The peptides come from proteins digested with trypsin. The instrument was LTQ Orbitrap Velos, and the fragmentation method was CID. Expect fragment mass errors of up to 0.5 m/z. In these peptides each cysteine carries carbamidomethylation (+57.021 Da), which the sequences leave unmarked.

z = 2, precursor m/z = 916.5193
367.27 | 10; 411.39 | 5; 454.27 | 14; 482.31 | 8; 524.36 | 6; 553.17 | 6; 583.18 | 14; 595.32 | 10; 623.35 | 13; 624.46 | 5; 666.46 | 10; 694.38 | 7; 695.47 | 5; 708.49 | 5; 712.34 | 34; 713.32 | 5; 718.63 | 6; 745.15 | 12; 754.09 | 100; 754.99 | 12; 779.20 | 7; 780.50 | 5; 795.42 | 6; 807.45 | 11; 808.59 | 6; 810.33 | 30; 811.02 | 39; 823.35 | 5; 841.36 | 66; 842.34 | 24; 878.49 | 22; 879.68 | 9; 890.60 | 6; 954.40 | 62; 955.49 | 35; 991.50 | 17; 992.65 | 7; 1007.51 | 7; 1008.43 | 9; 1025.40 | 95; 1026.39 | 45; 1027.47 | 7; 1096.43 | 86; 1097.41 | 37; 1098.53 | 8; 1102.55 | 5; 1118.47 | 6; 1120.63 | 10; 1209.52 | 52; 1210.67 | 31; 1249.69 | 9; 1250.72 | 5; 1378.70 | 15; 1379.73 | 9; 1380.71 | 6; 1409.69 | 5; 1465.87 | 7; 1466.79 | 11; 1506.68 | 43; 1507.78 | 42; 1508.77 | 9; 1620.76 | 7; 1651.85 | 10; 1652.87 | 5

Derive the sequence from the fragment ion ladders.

Neutral mass 1831.024 Da (precursor m/z 916.5193, 2+).

For the y series, read from the C-terminus and start from water plus a proton (19.018):
y ion 367.27: +348.25 = a stretch that the mass alone does not identify
y ion 454.27: +87.00 = S
y ion 583.18: +128.91 = E
y ion 712.34: +129.16 = E
y ion 841.36: +129.02 = E
y ion 954.40: +113.04 = L/I
y ion 1025.40: +71.00 = A
y ion 1096.43: +71.03 = A
y ion 1209.52: +113.09 = L/I
y ion 1409.69: +200.17 = tentatively A + E, or L/I + S, or T + V, order unknown
y ion 1506.68: +96.99 = P
From: last y ion; to: whole peptide (MH+); difference: 325.35 = a stretch that the mass alone does not identify

From the N-terminus, the b series, with one proton (1.007) as its origin:
b ion 623.35: +622.34 = a stretch that the mass alone does not identify
b ion 807.45: +184.10 = tentatively A + L/I, or P + S, order unknown
b ion 878.49: +71.04 = A
b ion 991.50: +113.01 = L/I
b ion 1120.63: +129.13 = E
b ion 1249.69: +129.06 = E
b ion 1378.70: +129.01 = E
b ion 1465.87: +87.17 = S
b ion 1651.85: +185.98 = W
The gap from the last b ion to the whole peptide (MH+, less water) is 162.17, which corresponds to a stretch that the mass alone does not identify

What the steps support is [gap 325.35]P[gap 200.17]LAALEEESW[gap 162.17]; they leave the rest open. L stands for leucine or isoleucine, which have the same mass.

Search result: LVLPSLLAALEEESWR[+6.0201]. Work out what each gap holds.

325.35 Da is LVL, whose residues add up to 325.237.
200.17 Da is SL, whose residues add up to 200.116.
162.17 Da is R[+6.0201], whose residues add up to 162.121.
Its calculated mass is 1831.019 Da, and the precursor gives 1831.024.

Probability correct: 99%
Peak labels: 367.27: y2; 454.27: y3; 583.18: y4; 712.34: y5; 841.36: y6; 954.40: y7; 1025.40: y8; 1096.43: y9; 1209.52: y10; 1409.69: y12; 1506.68: y13; 754.09: y13++; 810.33: y14++; 623.35: b6; 807.45: b8; 878.49: b9; 991.50: b10; 1120.63: b11; 1249.69: b12; 1378.70: b13; 1465.87: b14; 1651.85: b15; 694.38: y5-H2O; 823.35: y6-H2O; 1007.51: y8-H2O; 1008.43: y8-NH3; 1102.55: b11-H2O; 482.31: a5; 595.32: a6; 708.49: a7; 624.46: b6 isotope; 713.32: y5 isotope; 808.59: b8 isotope; 842.34: y6 isotope; 879.68: b9 isotope; 955.49: y7 isotope; 992.65: b10 isotope; 1026.39: y8 isotope; 1097.41: y9 isotope; 1210.67: y10 isotope; 1250.72: b12 isotope; 1379.73: b13 isotope; 1507.78: y13 isotope; 1652.87: b15 isotope